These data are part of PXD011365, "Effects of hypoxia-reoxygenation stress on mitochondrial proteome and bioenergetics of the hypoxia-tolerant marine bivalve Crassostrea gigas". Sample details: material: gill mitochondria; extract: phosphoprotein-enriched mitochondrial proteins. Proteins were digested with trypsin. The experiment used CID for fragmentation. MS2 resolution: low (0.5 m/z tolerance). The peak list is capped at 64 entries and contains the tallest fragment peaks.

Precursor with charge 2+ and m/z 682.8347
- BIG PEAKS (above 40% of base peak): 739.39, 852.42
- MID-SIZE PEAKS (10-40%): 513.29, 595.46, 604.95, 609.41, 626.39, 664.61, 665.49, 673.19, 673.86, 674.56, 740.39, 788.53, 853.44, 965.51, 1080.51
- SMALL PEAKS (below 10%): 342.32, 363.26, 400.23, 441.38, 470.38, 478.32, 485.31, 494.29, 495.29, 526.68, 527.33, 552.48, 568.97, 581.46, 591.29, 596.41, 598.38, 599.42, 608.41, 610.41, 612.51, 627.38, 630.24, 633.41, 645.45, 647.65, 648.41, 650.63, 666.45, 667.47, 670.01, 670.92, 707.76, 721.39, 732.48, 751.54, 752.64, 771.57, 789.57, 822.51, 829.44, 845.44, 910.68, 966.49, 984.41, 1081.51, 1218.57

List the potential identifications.
VGQDLIGSTMTDK 90%

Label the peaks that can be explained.
363.26,y3
400.23,b4
485.31,a5
494.29,y4
495.29,b5-H2O
513.29,b5
595.46,y5
596.41,y5 M+1
598.38,a6
604.95,y11++
608.41,b6-H2O
609.41,b6-NH3
610.41,b6-NH3 M+1
626.39,b6
627.38,b6 M+1
633.41,y12++
673.86,parent-H2O++
721.39,y7-H2O
739.39,y7
740.39,y7 M+1
852.42,y8
965.51,y9
966.49,y9 M+1
984.41,b10-H2O
1080.51,y10
1081.51,y10 M+1
1218.57,b12